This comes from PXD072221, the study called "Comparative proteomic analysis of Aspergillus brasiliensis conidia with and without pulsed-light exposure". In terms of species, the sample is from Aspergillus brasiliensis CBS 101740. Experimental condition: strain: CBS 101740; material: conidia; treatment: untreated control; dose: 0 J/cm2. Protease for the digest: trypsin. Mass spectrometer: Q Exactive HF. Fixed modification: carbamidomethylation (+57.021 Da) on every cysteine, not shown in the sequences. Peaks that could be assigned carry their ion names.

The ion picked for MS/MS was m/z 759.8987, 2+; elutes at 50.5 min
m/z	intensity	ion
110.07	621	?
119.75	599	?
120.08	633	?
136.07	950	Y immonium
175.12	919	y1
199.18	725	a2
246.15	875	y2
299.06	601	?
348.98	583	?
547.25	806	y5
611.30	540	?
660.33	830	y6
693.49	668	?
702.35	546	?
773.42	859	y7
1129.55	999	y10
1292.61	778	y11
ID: ILYNNQLLADDAR, 0.99
Modifications: none | Molecular formula: C66H107N19O22 | Calculated monoisotopic mass: 1517.7838 Da | Error: -0.6 ppm | Backbone bonds with an ion: 7 of 12 | Protein: DNA damage-inducible protein 1 (ASPBRDRAFT_534158, A0A1L9UL12) | Position in protein: 48-60 | Observed mass: 1517.783 Da